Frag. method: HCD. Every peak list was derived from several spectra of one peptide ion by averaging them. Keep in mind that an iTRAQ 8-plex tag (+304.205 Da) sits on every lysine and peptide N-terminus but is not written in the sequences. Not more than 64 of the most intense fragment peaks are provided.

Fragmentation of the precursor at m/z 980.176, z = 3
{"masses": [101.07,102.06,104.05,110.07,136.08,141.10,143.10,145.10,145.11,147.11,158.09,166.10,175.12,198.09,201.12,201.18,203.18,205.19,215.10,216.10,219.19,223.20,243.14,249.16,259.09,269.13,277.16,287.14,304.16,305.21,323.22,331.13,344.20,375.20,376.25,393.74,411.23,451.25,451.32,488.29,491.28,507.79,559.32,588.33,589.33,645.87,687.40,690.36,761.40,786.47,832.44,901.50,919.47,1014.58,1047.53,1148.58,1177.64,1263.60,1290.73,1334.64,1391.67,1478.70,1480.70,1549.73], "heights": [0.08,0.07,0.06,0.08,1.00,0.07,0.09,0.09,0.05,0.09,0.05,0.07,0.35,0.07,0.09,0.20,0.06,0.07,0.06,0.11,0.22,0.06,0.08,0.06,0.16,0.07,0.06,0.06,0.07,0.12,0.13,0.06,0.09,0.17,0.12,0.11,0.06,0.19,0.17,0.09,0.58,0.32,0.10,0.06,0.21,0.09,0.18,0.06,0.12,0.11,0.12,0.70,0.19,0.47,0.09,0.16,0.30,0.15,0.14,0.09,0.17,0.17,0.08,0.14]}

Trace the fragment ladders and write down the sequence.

A neutral mass of 2937.506 Da follows from the precursor at m/z 980.176 with charge 3+.

y ions read from the C-terminal end; the starting point is water plus a proton (19.018):
y1 175.12: +156.10 = R
y2 304.16: +129.04 = E
y3 375.20: +71.04 = A
y4 488.29: +113.09 = L/I
y5 559.32: +71.03 = A
y6 690.36: +131.04 = M
y7 761.40: +71.04 = A
y8 832.44: +71.04 = A
y9 919.47: +87.03 = S
y10 1047.53: +128.06 = Q
y11 1148.58: +101.05 = T
y12 1263.60: +115.02 = D
y13 1334.64: +71.04 = A
y14 1391.67: +57.03 = G
y15 1478.70: +87.03 = S
y16 1549.73: +71.03 = A
Delta (MH+ - last y): 1388.78 = residues left unassigned

b ions in order from the N-terminus, measured from a proton (1.007):
b1 376.25: +375.24 = A with the terminal +304.21
b2 491.28: +115.03 = D
b3 588.33: +97.05 = P
b4 687.40: +99.07 = V
b5 786.47: +99.07 = V
b6 901.50: +115.03 = D
b7 1014.58: +113.08 = L/I
b8 1177.64: +163.06 = Y
b9 1290.73: +113.09 = L/I

Between the cleavages of b 1290.73 and y 1549.73, by the precursor mass: 99.06 = V

The peptide assignment is ADPVVDIYLVASGADTQSAAMALAER, for which the calculated mass is 2937.506 Da. The steps do not tell L from I, so the letters chosen there are not shown by the ladders.

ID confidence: 99%
Matched peaks:
101.07: immonium Q
102.06: immonium E
104.05: immonium M
136.08: immonium Y
158.09: y1-NH3
175.12: y1
198.09: internal QS-H2O
215.10: internal VD
216.10: internal QS
249.16: internal IY-CO
277.16: internal IY
287.14: y2-NH3
304.16: y2
305.21: intact tag
331.13: internal SGAD
375.20: y3
376.25: b1
411.23: internal DPVV
488.29: y4
491.28: b2
559.32: y5
588.33: b3
687.40: b4
690.36: y6
761.40: y7
786.47: b5
832.44: y8
901.50: b6
919.47: y9
1014.58: b7
1047.53: y10
1148.58: y11
1177.64: b8
1263.60: y12
1290.73: b9
1334.64: y13
1391.67: y14
1478.70: y15
1549.73: y16